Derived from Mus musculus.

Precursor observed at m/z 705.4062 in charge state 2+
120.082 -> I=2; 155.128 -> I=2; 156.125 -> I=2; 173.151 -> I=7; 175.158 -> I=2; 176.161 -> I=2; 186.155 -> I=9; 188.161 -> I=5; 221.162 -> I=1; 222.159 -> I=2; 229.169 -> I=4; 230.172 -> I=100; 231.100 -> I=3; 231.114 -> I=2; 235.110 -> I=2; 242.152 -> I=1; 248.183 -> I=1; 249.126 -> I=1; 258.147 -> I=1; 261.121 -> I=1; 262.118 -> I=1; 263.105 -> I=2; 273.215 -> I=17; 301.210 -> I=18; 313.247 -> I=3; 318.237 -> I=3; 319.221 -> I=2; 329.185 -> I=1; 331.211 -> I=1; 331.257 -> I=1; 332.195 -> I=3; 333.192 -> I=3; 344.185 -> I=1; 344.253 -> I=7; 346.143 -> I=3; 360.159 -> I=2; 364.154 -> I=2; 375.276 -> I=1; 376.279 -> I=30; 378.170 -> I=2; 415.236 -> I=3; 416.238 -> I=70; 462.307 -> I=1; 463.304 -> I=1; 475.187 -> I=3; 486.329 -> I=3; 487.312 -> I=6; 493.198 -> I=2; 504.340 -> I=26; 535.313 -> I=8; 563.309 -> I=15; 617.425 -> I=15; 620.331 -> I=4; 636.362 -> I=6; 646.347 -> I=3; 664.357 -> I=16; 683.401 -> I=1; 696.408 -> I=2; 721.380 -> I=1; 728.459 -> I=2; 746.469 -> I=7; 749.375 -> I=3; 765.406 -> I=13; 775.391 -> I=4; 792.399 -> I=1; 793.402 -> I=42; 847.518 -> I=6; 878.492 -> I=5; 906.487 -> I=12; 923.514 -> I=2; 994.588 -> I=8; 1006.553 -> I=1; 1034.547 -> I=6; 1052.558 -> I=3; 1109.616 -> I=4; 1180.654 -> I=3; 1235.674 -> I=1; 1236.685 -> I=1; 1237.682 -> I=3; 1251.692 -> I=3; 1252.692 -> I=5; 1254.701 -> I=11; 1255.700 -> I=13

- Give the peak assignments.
  tag ion = 230.17, b(5) = 793.40, y(1) = 376.28, y(2) = 504.34, b(1) = 301.21, a(1) = 273.22, y(3) = 617.43, a(5) = 765.41, b(6) = 906.49, y(2)-NH3 = 487.31, b(7) = 1034.55, a(6) = 878.49, b(5)-H2O = 775.39, y(7) = 1109.62, y(2)-H2O = 486.33, internal-VYN[+0.9840]N[+0.9840] = 493.20, parent-H2O 2+ = 696.41, internal-VYN[+0.9840] = 378.17, a(7) = 1006.55

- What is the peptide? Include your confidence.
  [+229.1629]-AVYN[+0.9840]N[+0.9840]IQK[+229.1629]
P(correct): 0.99
Not ruled out: none close

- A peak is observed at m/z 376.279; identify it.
  m/z: 376.279 | Ion: y(1) | Description: the last residue (K), charge 1+

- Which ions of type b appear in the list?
  b1, b5, b6 and b7.

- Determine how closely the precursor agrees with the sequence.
  The deviation from the calculated m/z of 705.4057 is +0.8 ppm.